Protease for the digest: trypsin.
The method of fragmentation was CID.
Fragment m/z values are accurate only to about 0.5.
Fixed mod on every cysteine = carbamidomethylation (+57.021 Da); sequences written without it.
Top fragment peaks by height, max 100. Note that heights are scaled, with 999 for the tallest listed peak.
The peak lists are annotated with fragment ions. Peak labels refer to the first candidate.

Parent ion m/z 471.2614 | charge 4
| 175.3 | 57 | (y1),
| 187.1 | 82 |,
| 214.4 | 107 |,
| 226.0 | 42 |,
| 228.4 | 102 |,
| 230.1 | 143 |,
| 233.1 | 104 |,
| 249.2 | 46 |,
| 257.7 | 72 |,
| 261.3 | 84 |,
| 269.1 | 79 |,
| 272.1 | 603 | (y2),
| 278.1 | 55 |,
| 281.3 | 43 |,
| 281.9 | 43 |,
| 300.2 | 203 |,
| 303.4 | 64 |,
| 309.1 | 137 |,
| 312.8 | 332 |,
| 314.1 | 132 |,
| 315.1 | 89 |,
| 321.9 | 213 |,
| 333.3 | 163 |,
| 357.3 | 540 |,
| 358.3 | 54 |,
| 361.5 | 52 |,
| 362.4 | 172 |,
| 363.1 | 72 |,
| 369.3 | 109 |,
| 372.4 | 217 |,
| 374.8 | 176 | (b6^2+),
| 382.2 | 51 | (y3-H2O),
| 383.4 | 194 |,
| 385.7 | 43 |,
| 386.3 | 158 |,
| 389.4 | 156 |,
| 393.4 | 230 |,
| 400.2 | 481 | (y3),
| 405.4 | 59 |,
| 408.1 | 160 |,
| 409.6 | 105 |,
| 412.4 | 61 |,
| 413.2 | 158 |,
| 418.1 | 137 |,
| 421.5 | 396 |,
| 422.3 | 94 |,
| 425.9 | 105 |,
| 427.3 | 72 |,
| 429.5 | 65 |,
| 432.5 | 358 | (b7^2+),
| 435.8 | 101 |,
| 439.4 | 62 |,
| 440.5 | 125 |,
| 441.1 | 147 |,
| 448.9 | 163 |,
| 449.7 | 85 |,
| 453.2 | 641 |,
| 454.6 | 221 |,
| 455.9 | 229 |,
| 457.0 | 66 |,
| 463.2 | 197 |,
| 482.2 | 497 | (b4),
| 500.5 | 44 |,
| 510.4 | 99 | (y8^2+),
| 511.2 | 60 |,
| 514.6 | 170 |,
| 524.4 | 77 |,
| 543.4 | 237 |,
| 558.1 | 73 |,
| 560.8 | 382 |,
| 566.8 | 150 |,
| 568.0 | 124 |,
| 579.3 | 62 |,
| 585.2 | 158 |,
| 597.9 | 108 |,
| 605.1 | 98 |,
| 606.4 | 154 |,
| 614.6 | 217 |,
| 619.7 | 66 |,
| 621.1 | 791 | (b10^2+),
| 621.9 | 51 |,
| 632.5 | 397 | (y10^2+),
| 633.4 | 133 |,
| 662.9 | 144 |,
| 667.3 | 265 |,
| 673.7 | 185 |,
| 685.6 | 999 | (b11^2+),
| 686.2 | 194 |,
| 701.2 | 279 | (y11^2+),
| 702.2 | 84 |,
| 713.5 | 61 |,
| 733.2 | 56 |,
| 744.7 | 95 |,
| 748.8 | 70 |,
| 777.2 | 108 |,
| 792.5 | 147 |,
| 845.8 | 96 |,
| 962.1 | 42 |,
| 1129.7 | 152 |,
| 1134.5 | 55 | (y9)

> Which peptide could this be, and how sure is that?
RLLVHEDVYDELKPR (99%)

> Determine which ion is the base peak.
You are looking at b11^2+ at m/z 685.6, which corresponds to the first 11 residues (RLLVHEDVYDE), charge 2+.

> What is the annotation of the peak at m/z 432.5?
The ion b7^2+ accounts for m/z 432.5: the first 7 residues (RLLVHED), charge 2+.

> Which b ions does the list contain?
b4, b6, b7, b10 and b11.

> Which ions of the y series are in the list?
y1, y2, y3, y8, y9, y10 and y11.